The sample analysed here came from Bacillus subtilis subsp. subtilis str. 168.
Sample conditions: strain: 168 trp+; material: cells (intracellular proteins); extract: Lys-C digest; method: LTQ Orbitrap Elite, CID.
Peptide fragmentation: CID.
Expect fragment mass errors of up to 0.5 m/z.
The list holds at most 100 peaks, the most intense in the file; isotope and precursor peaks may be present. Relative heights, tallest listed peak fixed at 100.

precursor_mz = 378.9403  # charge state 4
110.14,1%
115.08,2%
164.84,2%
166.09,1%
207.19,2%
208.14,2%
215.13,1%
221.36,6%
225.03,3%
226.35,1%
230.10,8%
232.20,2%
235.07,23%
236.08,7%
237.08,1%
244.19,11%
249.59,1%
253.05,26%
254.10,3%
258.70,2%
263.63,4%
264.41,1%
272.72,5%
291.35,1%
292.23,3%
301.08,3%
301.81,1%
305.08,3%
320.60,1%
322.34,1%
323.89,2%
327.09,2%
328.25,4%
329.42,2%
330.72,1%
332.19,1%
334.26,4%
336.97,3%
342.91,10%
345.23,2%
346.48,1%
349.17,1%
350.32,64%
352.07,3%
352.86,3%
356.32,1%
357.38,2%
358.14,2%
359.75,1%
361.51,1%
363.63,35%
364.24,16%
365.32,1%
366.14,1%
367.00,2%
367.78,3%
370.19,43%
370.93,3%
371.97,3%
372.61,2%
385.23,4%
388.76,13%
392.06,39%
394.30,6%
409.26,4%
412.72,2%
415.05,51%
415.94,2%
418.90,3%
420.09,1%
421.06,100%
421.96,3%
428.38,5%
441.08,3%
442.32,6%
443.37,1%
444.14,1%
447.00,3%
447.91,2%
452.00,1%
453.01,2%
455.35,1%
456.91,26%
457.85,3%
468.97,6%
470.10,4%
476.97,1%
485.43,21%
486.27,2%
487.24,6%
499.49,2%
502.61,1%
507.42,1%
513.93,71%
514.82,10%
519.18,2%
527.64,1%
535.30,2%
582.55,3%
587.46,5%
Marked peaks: 235.07 [b2-H2O]; 244.19 [b4++]; 253.05 [b2]; 342.91 [y11+++]; 350.32 [b3]; 363.63 [y7++]; 388.76 [y12+++]; 421.06 [y13+++]; 442.32 [y4]; 443.37 [y4 M+1]; 456.91 [y9++]; 485.43 [y10++]; 487.24 [b4]; 513.93 [y11++]
Interpretation: DHPHGGGEGRAPIGR, high, 99%
Mods: none
Formula: C62H97N25O20
From protein: Large ribosomal subunit protein uL2 (rplB, P42919)
Protein's organism: Bacillus subtilis
Neutral mass: 1511.732 Da